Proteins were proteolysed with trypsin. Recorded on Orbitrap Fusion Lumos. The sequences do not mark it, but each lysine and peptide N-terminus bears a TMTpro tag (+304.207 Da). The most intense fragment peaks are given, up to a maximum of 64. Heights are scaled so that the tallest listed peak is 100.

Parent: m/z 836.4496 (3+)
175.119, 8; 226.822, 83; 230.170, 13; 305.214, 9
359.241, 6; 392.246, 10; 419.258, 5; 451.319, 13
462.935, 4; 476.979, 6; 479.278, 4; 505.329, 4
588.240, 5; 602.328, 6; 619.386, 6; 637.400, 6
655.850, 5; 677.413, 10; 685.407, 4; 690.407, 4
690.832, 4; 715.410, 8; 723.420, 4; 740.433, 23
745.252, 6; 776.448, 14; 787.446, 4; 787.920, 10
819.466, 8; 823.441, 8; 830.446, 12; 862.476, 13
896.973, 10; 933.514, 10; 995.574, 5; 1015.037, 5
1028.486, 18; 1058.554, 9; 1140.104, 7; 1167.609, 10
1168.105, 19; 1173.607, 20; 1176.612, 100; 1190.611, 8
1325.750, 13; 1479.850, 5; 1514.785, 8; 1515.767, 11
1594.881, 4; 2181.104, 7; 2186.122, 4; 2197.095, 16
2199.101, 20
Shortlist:
1) SSMTTTDNKAFLNELAR (0.99)
Modifications: only the fixed ones; Formula: C95[13C]14H181N25[15N]4O35S; Precursor error: -3.1 ppm; Measured neutral mass: 2506.327 Da; Order taken from the database: M3-T6, N8-K9, N13-E14, L15-A16
Marked peaks: y1 (175.119), intact tag (305.214), y3 (359.241), b1 (392.246), b2 (479.278), y5 (602.328), y6 (715.410), y10^2+ (740.433), b9^2+ (787.920), b10^2+ (823.441), precursor-18^3+ (830.446), y7 (862.476), b11^2+ (896.973), y8 (933.514), y15^2+ (1015.037), b7 (1028.486), y16^2+ (1058.554), y10 (1479.850), y11 (1594.881)